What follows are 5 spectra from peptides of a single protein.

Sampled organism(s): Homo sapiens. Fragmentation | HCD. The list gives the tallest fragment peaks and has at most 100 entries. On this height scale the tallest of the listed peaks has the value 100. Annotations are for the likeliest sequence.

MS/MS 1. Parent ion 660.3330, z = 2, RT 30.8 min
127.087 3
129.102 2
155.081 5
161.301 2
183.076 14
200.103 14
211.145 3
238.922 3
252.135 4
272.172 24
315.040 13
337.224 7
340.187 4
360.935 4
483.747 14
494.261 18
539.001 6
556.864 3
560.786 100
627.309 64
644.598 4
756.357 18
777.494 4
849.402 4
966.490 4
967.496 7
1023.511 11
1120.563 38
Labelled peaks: 560.786 -> y10++; 627.309 -> y5; 1120.563 -> y10; 272.172 -> y2; 494.261 -> internal-PGPLE; 756.357 -> y6; 200.103 -> b2; 483.747 -> y8++; 183.076 -> b2-NH3; 1023.511 -> y9; 155.081 -> internal-PG; 966.490 -> y8; 340.187 -> internal-PLE; 252.135 -> internal-PGP; 211.145 -> internal-PL; 127.087 -> internal-PG-CO
Match: AQPGPLEPEEPR [high]

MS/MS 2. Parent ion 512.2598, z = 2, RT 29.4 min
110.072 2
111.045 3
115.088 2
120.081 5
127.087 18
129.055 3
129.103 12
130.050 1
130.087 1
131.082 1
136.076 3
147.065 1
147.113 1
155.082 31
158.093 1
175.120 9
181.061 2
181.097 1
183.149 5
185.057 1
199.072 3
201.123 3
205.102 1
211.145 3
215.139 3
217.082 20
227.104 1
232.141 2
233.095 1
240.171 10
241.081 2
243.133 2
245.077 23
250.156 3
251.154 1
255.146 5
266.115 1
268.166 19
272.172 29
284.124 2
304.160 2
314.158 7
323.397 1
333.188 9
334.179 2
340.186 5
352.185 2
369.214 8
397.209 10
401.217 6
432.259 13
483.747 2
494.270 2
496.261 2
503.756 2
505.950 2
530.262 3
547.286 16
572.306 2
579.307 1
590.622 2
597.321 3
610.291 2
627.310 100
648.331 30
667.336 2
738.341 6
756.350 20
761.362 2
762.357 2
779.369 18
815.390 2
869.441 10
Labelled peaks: 627.310 -> y5; 155.082 -> b2; 272.172 -> y2; 756.350 -> y6; 268.166 -> b3; 127.087 -> a2; 869.441 -> y7; 397.209 -> b4; 240.171 -> a3; 175.120 -> y1; 369.214 -> a4; 314.158 -> y5++; 401.217 -> y3; 738.341 -> y6-H2O; 340.186 -> internal-PLE; 255.146 -> y2-NH3; 183.149 -> internal-PL-CO; 250.156 -> b3-H2O; 530.262 -> y4; 211.145 -> internal-PL; 215.139 -> internal-LE-CO; 610.291 -> y5-NH3; 243.133 -> internal-LE; 483.747 -> y8++; 494.270 -> b5; 227.104 -> internal-EP; 158.093 -> y1-NH3
Match: GPLEPEEPR [high]

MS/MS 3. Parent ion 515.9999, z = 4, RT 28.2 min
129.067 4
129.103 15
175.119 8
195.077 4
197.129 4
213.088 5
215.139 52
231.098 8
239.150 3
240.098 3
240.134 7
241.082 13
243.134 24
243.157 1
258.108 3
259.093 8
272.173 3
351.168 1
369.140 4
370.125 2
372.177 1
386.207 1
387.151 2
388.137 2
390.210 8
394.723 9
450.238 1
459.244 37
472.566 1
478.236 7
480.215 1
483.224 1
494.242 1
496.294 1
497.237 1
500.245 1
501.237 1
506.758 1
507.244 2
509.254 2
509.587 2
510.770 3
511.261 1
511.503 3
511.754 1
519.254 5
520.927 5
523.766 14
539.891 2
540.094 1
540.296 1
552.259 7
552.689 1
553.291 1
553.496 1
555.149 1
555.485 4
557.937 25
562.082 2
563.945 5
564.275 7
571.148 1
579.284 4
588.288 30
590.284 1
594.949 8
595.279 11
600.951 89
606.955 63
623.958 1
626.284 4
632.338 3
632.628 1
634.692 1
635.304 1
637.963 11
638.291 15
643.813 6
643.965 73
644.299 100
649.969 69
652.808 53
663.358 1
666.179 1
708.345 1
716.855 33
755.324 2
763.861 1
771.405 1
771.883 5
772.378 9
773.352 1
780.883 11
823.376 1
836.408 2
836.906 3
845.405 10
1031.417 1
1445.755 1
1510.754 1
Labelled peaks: 644.299 -> y10-NH3++; 649.969 -> y15+++; 606.955 -> y14+++; 652.808 -> y10++; 215.139 -> a2; 459.244 -> y7++; 716.855 -> y11++; 588.288 -> y9++; 243.134 -> b2; 523.766 -> y8++; 780.883 -> y12++; 845.405 -> y13++; 772.378 -> y12-NH3++; 394.723 -> y6++; 259.093 -> y2-H2O; 478.236 -> y11+++; 564.275 -> y13+++ 13C; 520.927 -> y12+++; 563.945 -> y13+++; 771.883 -> y12-H2O++; 579.284 -> y9-H2O++; 369.140 -> internal-EEQ-H2O; 258.108 -> internal-EQ; 632.338 -> y5; 836.906 -> y13-H2O++ 13C; 240.098 -> internal-EQ-H2O; 387.151 -> internal-EEQ; 370.125 -> internal-EEE-H2O; 836.408 -> y13-H2O++; 388.137 -> internal-EEE; 450.238 -> y7-H2O++; 708.345 -> y11-NH3++; 372.177 -> b3; 386.207 -> y6-NH3++; 771.405 -> y6-NH3
Match: LEEEQKEEEERKAREE [high]

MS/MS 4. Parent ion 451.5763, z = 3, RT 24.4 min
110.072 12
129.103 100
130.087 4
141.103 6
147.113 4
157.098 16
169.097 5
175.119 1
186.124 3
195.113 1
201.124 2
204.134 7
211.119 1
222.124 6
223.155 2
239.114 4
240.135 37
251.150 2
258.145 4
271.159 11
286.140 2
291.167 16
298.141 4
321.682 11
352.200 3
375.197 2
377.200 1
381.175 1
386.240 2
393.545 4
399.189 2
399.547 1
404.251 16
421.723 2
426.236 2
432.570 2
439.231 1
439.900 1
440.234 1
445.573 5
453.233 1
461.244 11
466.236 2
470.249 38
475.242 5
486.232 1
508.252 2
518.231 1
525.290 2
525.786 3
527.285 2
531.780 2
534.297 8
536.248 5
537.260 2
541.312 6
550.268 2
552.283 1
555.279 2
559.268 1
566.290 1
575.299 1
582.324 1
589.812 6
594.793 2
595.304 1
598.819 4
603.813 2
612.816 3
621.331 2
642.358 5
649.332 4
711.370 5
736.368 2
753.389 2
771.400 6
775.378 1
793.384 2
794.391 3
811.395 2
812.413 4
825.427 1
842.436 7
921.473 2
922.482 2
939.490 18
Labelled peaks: 129.103 -> a2; 470.249 -> y9++; 939.490 -> y9; 291.167 -> y3; 157.098 -> b2; 404.251 -> y4; 110.072 -> imm(H); 321.682 -> y6++; 461.244 -> y9-H2O++; 271.159 -> y5++; 534.297 -> y10++; 204.134 -> y2; 842.436 -> y8; 541.312 -> y5; 589.812 -> y11-H2O++; 771.400 -> y7; 141.103 -> internal-PA-CO; 475.242 -> b9++; 642.358 -> y6; 169.097 -> internal-PA; 536.248 -> internal-PAETH; 711.370 -> b7; 445.573 -> precursor-H2O+++; 130.087 -> y1-NH3; 649.332 -> internal-PAETHL; 812.413 -> b8; 147.113 -> y1; 298.141 -> internal-PAE; 239.114 -> internal-TH; 598.819 -> y11++; 258.145 -> a3; 525.786 -> y10-NH3++; 352.200 -> internal-THL; 186.124 -> y2-H2O; 251.150 -> internal-HL; 525.290 -> y10-H2O++; 922.482 -> y9-H2O 13C; 921.473 -> y9-H2O; 421.723 -> y8++; 466.236 -> b9-H2O++; 286.140 -> b3; 603.813 -> b12++; 426.236 -> internal-EKPA; 531.780 -> b10++; 386.240 -> y4-H2O; 223.155 -> internal-HL-CO; 432.570 -> y12+++; 399.189 -> internal-PAET; 753.389 -> y7-H2O; 201.124 -> internal-LS; 582.324 -> b6; 439.231 -> internal-THLS; 211.119 -> internal-TH-CO; 566.290 -> b11-H2O++; 399.547 -> y11+++; 377.200 -> y7-H2O++; 575.299 -> b11++
Match: GVEKPAETHLSGK [high]

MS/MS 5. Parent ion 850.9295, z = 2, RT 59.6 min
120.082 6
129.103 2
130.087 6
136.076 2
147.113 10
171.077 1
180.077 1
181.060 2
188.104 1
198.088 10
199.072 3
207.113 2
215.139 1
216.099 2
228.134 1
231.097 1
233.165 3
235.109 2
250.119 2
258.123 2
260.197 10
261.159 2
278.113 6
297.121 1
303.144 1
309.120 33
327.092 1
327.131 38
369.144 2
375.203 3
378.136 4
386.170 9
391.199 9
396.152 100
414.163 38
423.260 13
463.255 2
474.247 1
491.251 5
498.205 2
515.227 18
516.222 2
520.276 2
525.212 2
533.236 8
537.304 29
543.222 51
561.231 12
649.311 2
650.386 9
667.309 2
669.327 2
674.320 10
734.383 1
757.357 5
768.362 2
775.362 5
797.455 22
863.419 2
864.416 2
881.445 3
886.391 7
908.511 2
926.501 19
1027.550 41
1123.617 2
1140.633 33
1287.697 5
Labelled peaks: 396.152 -> b4-H2O; 543.222 -> b5-H2O; 1027.550 -> y8; 414.163 -> b4; 327.131 -> b3; 309.120 -> b3-H2O; 1140.633 -> y9; 537.304 -> y4; 797.455 -> y6; 926.501 -> y7; 423.260 -> y3; 561.231 -> b5; 198.088 -> internal-SQ-H2O; 260.197 -> y2; 147.113 -> y1; 674.320 -> b6; 650.386 -> y5; 386.170 -> a4; 391.199 -> internal-INY; 533.236 -> a5; 886.391 -> b8-H2O; 120.082 -> imm(F); 278.113 -> internal-NY; 130.087 -> y1-NH3; 491.251 -> internal-FLTE; 775.362 -> b7; 1287.697 -> y10; 757.357 -> b7-H2O; 375.203 -> internal-FIN; 233.165 -> internal-FL-CO; 199.072 -> b2; 520.276 -> y4-NH3; 181.060 -> b2-H2O; 1123.617 -> y9-NH3; 235.109 -> internal-SF; 216.099 -> internal-SQ; 136.076 -> imm(Y); 207.113 -> internal-SF-CO; 261.159 -> internal-FL; 250.119 -> internal-NY-CO; 129.103 -> y1-H2O; 215.139 -> internal-LT; 171.077 -> a2; 231.097 -> internal-TE; 188.104 -> internal-SQ-CO; 228.134 -> internal-IN
Match: (pyro)-QSQSFLTEFINYIK [high]

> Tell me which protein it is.
DDRGK domain-containing protein 1 (DDRGK1, Q96HY6).

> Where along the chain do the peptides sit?
AQPGPLEPEEPR (48-59), GPLEPEEPR (51-59), GVEKPAETHLSGK (104-116), LEEEQKEEEERKAREE (165-180), QSQSFLTEFINYIK (211-224).

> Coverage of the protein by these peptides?
They cover 18% of the protein, 55 of its 314 residues.